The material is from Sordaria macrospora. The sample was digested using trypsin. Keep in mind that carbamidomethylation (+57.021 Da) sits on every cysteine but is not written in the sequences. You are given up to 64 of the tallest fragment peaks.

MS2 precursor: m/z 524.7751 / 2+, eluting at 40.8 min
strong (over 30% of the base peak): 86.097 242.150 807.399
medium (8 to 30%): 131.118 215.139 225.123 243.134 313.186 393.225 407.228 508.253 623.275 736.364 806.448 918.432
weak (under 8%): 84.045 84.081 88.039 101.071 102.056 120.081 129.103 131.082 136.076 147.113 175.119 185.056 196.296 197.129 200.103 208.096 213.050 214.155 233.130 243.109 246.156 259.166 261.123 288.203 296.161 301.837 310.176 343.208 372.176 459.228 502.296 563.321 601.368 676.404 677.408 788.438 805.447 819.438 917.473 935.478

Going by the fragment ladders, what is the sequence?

A neutral mass of 1047.536 Da follows from the precursor at m/z 524.7751 with charge 2+.

Series: y; read from: C-terminus; start: water plus a proton (19.018):
y1 175.119: +156.101 = R
y2 246.156: +71.037 = A
y3 393.225: +147.069 = F
y4 508.253: +115.028 = D
y5 623.275: +115.022 = D
y6 736.364: +113.089 = L/I
y7 807.399: +71.035 = A
The gap from the last y ion to the whole peptide (MH+) is 241.14, which corresponds to possibly L/I + Q

In the b series, reading runs from the N-terminus and begins at a proton (1.007):
b2 242.150: +241.143 = possibly L/I + Q
b3 313.186: +71.036 = A

Combined: [gap 241.143]ALDDFAR. These steps give only the mass of each gap. L = Leu or Ile.

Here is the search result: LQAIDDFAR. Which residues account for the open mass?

LQ accounts for the 241.143 gap (calc. 241.143).
The peptide's calculated mass is 1047.535 Da.

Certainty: 99%
Peak identities:
Q-17 immonium	84.045
L/I immonium	86.097
D immonium	88.039
Q immonium	101.071
F immonium	120.081
y1	175.119
QA internal	200.103
a2	214.155
b2-17	225.123
b2	242.150
y2	246.156
b3-17	296.161
b3	313.186
y3	393.225
y8-18^2	459.228
y4	508.253
y5	623.275
y6	736.364
y7	807.399
y8-17	918.432